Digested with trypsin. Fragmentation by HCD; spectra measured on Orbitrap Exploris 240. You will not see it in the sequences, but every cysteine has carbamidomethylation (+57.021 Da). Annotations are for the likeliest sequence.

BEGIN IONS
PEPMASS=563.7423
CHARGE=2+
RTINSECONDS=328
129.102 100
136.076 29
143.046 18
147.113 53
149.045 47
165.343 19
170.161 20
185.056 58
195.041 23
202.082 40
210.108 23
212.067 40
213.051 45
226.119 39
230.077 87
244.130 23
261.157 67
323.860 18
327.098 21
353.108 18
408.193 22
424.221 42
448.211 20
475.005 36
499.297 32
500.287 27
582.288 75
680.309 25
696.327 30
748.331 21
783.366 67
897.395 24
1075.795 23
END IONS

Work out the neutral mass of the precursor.
1125.470 Da, where the mass equals 2 times (m/z − 1.00728).

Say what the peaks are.
y1-H2O at 129.102 | immonium Y at 136.076 | y1 at 147.113 | a2 at 202.082 | b2-H2O at 212.067 | b2-NH3 at 213.051 | b2 at 230.077 | y2-NH3 at 244.130 | y2 at 261.157 | b3-NH3 at 327.098 | y3 at 424.221 | y5 at 582.288 | y6 at 696.327 | y7 at 783.366 | y8 at 897.395

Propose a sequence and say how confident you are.
1) DNNSNGTYNK [99%]

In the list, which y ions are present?
y1, y2, y3, y5, y6, y7 and y8.

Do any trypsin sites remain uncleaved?
No missed cleavages.

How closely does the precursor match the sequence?
We calculate m/z 563.7416, so the error is +1.2 ppm.

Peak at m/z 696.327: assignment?
m/z: 696.327 | Ion: y6 | Description: the last 6 residues (NGTYNK), charge 1+